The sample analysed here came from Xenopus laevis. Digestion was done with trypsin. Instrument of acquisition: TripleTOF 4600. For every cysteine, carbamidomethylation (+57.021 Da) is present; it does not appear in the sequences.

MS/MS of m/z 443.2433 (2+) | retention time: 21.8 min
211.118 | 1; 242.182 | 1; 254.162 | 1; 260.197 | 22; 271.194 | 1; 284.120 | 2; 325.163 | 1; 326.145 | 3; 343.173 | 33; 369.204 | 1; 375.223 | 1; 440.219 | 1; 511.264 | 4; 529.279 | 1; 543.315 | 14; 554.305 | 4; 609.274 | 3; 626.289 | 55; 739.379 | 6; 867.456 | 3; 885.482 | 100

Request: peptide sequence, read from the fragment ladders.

The precursor, m/z 443.2433 with charge state 2+, has neutral mass 884.472 Da.

The y series goes from the C-terminus, and its starting value is water plus a proton (19.018):
y2 260.197: +241.179 = tentatively K + L/I, order unknown
y3 375.223: +115.026 = D
y5 543.315: +168.092 = tentatively A + P, order unknown
Delta mass, final y ion to intact peptide (MH+): 342.16 = tentatively R + W, order unknown

b series (read from the N-terminus; start 1.007, a proton):
b(n) 343.173: +342.166 = tentatively R + W, order unknown
b(n) 440.219: +97.046 = P
b(n) 511.264: +71.045 = A
b(n) 626.289: +115.025 = D
b(n) 739.379: +113.090 = L/I
What remains between the final b ion and the whole peptide (MH+, less water)? 128.09 = K

Combined: [342.166]PADLK. These steps give only the mass of each gap. Read L as L or I.

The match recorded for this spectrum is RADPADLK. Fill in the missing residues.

- RAD: calculated 342.165, observed 342.166
Peptide mass: 884.472 Da (calculated).

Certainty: near certain, 99%
Peak identities: 211.118: b2-NH3 | 260.197: y2 | 325.163: b3-H2O | 326.145: b3-NH3 | 343.173: b3 | 375.223: y3 | 440.219: b4 | 511.264: b5 | 543.315: y5 | 626.289: b6 | 739.379: b7 | 885.482: precursor